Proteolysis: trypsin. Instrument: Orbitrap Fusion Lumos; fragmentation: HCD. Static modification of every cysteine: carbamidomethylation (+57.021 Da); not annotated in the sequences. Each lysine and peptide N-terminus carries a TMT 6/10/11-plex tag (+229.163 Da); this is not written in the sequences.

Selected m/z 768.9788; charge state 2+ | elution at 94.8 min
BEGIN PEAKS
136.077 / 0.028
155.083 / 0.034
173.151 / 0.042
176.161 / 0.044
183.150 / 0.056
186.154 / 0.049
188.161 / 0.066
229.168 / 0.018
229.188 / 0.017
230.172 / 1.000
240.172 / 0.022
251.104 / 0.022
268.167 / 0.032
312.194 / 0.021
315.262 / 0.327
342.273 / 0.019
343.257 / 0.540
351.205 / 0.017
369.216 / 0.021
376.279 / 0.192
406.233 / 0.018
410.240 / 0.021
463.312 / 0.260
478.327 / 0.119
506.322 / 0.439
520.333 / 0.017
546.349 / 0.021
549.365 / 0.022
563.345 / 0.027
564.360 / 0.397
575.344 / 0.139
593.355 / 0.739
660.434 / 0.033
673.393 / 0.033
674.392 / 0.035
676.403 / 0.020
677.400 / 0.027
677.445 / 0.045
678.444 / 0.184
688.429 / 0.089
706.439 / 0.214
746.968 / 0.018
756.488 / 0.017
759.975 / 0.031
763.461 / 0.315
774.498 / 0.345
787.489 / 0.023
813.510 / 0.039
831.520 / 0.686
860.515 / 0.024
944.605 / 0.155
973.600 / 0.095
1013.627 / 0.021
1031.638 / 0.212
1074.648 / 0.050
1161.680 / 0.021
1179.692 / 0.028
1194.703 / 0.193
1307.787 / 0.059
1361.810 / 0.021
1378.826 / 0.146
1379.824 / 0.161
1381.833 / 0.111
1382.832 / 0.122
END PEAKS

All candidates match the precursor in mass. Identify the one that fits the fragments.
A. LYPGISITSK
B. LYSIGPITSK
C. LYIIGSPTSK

Select B (LYSIGPITSK). Counting the matched b and y ions gives 12 for A, 18 for B and 10 for C.

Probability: 99%
Fragment matches: y1 (376.279), y2 (463.312), y3 (564.360), y4 (677.445), y5 (774.498), y6 (831.520), y7 (944.605), y8 (1031.638), y9 (1194.703), b1 (343.257), b2 (506.322), b3 (593.355), b4 (706.439), b5 (763.461), b6 (860.515), b7 (973.600), b8 (1074.648), b9 (1161.680), y3-H2O (546.349), y5-H2O (756.488), y6-H2O (813.510), y8-H2O (1013.627), b3-H2O (575.344), b4-H2O (688.429), a1 (315.262), a2 (478.327), a4 (678.444), prec-H2O++ (759.975), internal GP (155.083), internal YS (251.104), internal IGP (268.167), internal PIT (312.194), internal GPIT (369.216), immonium Y (136.077), cleaved tag (230.172)